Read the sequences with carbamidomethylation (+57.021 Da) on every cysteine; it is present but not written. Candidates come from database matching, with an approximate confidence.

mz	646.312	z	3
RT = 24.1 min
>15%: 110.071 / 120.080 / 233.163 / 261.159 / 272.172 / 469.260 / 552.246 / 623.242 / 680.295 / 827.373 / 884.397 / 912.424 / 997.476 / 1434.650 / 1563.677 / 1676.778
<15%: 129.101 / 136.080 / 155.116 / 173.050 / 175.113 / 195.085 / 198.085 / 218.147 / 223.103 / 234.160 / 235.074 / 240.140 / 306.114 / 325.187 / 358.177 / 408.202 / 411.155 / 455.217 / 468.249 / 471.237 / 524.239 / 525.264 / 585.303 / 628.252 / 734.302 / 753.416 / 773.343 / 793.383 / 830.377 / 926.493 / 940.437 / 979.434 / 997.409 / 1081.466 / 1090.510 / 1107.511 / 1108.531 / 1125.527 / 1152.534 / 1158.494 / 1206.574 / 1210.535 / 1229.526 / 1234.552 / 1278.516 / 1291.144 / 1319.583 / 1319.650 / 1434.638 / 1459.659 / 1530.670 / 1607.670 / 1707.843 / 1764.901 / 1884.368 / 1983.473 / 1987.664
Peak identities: 110.07 (immonium H), 120.08 (immonium F), 129.10 (y1-H2O), 218.15 (y2), 233.16 (a2), 261.16 (b2), 468.25 (y4), 773.34 (y14-H2O^2+), 827.37 (y7), 830.38 (y15-NH3^2+), 884.40 (y8), 912.42 (y16^2+), 940.44 (b8), 997.48 (y9), 1107.51 (y10-H2O), 1108.53 (y10-NH3), 1125.53 (y10), 1434.64 (y13), 1563.68 (y14), 1676.78 (y15)
Sequences that fit:
  IFLEDGHQIGCAQSYAK: 0.99
Mods: only the fixed ones | Monoisotopic mass: 1935.9149 Da | Explained intensity: 52% | Bonds covered: 10 of 16 | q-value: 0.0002 | Measured neutral mass: 1935.914 Da | Residues whose order the peaks leave open: D5-H7, C11-Q13, S14-Y15, A16-K17

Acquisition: Peptides were generated by digestion with trypsin. Instrument used: TripleTOF 5600.